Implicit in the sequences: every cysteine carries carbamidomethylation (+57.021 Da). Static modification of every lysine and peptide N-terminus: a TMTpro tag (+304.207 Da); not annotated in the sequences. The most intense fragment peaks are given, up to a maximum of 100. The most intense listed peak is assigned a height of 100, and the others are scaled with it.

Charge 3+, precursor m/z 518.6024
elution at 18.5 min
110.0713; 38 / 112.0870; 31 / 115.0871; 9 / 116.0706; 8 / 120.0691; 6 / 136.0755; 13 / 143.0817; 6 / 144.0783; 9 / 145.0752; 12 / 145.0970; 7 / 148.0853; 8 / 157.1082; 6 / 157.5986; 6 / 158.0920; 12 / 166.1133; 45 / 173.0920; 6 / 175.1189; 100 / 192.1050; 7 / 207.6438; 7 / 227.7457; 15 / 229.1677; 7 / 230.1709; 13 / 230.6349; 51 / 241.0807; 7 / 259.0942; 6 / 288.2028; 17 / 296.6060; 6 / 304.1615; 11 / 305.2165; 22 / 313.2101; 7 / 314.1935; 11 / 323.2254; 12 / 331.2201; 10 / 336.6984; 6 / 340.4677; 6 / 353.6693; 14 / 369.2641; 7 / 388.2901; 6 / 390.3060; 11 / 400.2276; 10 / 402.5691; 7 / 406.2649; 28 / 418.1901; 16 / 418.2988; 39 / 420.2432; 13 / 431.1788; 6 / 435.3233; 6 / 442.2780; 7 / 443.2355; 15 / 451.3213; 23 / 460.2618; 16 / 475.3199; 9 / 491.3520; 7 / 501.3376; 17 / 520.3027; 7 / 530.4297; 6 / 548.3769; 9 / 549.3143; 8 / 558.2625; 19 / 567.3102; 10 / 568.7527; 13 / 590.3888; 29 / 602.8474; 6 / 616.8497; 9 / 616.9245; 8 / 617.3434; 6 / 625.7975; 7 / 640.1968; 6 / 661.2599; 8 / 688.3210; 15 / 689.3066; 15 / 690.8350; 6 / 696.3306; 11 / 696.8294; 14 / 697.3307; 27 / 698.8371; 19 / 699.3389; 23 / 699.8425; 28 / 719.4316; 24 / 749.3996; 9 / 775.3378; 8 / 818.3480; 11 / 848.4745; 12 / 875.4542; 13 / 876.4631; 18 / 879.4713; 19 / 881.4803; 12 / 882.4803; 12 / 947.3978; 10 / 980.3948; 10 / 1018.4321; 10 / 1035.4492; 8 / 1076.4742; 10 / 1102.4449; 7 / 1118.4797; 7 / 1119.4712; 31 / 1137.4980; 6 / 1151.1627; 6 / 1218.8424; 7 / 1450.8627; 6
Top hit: LTAEEMDERR
ID confidence: high, 99%
PTMs: only the fixed ones; Calculated monoisotopic mass: 1552.7840 Da; Error: +0.9 ppm; From protein: Ras GTPase-activating-like protein IQGAP1 (IQGAP1, P46940); Position in protein: 26-35; Organism: Homo sapiens; Order not fixed by the main ion series: M6-D7
Matched peaks:
175.1189	y1
230.6349	y3^2
166.1133	y2^2
418.2988	b1
112.0870	R-NH3 immonium
1119.4712	y9-NH3
590.3888	b3
719.4316	b4
305.2165	intact tag
558.2625	y4-NH3
501.3376	b2-H2O
418.1901	y6^2
460.2618	y3
443.2355	y3-NH3
689.3066	y5-NH3
688.3210	y5-H2O
353.6693	y5^2
568.7527	y9^2
848.4745	b5
158.0920	y1-NH3
818.3480	y6-NH3
314.1935	y2-NH3
390.3060	a1
331.2201	y2
947.3978	y7-NH3
1018.4321	y8-NH3
1035.4492	y8
1118.4797	y9-H2O
313.2101	y2-H2O
491.3520	a2
241.0807	int EE-H2O
145.0970	int TA-CO
157.1082	y1-H2O
157.5986	y2-NH3^2
173.0920	int TA
431.1788	int TAEE
259.0942	int EE

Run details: The sample was prepared from Homo sapiens. Conditions of this sample: material: cells. Protease used: trypsin. The technique used to fragment the peptides was HCD.